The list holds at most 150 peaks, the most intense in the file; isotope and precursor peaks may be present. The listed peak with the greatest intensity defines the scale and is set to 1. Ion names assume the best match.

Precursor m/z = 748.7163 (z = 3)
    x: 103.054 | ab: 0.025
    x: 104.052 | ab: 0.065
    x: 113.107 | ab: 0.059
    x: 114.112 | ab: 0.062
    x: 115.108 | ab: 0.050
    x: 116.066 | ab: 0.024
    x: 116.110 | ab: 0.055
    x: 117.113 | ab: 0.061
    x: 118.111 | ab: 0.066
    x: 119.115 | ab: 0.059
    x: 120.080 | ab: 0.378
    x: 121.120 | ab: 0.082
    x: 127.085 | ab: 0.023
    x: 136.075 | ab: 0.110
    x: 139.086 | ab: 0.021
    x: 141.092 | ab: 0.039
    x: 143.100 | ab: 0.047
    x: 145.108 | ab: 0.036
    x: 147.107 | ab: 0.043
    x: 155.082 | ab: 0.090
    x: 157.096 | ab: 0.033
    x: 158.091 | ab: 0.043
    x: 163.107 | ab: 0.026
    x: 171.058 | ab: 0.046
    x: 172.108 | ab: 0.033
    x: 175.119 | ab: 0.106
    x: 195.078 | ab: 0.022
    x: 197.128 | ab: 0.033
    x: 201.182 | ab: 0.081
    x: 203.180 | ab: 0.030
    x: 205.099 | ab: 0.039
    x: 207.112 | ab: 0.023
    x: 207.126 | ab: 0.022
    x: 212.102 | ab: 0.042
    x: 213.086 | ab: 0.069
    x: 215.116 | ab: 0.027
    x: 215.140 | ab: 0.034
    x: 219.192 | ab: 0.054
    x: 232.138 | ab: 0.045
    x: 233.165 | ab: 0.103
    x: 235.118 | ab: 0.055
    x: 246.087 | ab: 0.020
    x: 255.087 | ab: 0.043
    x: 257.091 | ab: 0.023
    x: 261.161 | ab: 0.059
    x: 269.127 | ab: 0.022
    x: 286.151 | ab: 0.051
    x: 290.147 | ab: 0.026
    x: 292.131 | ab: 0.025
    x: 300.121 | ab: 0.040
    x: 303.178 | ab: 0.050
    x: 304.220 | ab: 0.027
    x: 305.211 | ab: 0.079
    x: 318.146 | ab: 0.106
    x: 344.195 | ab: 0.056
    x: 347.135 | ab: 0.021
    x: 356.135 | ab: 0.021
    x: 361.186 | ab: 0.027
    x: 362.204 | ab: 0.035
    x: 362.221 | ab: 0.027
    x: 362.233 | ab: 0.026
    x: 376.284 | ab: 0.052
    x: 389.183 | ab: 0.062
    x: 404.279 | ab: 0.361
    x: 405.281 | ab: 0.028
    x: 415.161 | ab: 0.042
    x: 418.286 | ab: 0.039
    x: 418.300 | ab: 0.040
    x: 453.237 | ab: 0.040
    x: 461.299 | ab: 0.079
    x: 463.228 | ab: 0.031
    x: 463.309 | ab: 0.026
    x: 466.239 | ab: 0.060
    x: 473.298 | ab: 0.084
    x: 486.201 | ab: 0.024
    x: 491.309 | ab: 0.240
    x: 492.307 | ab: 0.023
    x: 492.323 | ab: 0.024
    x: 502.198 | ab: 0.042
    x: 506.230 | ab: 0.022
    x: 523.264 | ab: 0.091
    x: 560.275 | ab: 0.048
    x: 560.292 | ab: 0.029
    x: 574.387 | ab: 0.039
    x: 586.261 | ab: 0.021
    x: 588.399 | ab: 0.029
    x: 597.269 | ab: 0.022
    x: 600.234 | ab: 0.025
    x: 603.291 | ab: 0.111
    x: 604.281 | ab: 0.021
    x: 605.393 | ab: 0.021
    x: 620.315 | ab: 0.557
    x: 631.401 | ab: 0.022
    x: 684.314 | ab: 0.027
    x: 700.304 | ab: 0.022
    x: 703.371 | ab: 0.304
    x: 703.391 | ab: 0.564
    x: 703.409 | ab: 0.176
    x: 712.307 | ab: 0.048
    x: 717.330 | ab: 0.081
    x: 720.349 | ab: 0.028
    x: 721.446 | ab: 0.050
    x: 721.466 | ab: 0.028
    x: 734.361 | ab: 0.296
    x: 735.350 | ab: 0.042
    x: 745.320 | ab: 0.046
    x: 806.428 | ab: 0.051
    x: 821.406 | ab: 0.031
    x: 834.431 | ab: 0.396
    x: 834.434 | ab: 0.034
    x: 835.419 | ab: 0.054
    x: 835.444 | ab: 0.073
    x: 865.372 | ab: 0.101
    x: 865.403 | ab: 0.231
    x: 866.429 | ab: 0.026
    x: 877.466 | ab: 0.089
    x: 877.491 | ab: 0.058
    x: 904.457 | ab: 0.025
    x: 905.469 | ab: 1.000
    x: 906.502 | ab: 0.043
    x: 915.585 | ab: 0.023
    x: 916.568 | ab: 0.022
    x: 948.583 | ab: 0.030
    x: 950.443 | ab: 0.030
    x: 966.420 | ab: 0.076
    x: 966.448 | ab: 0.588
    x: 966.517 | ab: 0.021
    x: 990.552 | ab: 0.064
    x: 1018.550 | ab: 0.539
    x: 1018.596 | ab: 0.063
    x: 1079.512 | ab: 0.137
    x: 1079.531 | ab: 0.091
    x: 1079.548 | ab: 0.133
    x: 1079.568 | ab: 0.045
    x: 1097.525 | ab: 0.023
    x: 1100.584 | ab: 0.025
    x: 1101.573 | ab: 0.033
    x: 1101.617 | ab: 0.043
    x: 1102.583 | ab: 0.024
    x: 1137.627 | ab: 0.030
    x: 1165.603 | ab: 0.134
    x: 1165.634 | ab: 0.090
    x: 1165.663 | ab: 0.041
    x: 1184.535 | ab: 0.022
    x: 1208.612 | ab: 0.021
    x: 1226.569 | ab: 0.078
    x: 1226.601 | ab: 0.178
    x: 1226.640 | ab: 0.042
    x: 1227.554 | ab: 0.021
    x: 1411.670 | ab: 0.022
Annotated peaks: y1 175.119; y2 232.138; y3 303.178; y4 466.239; y5 523.264; y6 620.315; y7 734.361; y8 865.403; y9 966.448; y10 1079.531; y11 1226.601; b1 404.279; b2 491.309; b4 703.391; b5 834.434; b6 905.469; b7 1018.550; b8 1165.634; y1-NH3 158.091; y2-NH3 215.116; y3-NH3 286.151; y5-NH3 506.230; y6-NH3 603.291; y7-NH3 717.330; y11-H2O 1208.612; b2-H2O 473.298; a1 376.284; a8 1137.627; int(PG) 155.082; int(IT-H2O) 197.128; int(NP) 212.102; int(PD) 213.086; int(IT) 215.140; int(IF-CO) 233.165; int(IF) 261.161; int(NPG) 269.127; int(GYA) 292.131; int(SPD) 300.121; int(PGY) 318.146; int(PGYA) 389.183; immonium M 104.052; immonium Y 136.075; cleaved tag 305.211; tag reporter 113.107; tag reporter 114.112; tag reporter 115.108; tag reporter 116.110; tag reporter 117.113; tag reporter 118.111; tag reporter 119.115; tag reporter 121.120; b1 iso1 405.281
Top hit: [iTRAQ8plex]-VSPDMAIFITMNPGYAGR (confident)
PTMs: an iTRAQ 8-plex tag on the N-terminus | Cleavages seen: 16 of 17 | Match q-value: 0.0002 | Source protein: Cytoplasmic dynein 1 heavy chain 1 (Dync1h1, Q9JHU4)

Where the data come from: The sample is from Mus musculus. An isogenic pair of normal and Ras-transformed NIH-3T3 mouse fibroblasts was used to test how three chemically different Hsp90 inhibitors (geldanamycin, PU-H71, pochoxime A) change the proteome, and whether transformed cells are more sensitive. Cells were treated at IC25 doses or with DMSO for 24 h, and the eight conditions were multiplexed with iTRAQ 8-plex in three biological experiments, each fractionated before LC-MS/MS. The sample: material: cultured fibroblast cells; time: 24 h treatment; medium: DMEM with 10% fetal bovine serum; mixed in run: normal NIH-3T3 and Ras-transformed NIH-3T3 cells treated with vehicle (DMSO), geldanamycin, PU-H71 or pochoxime A. Cleavage enzyme: trypsin. Spectra were acquired on TripleTOF 5600.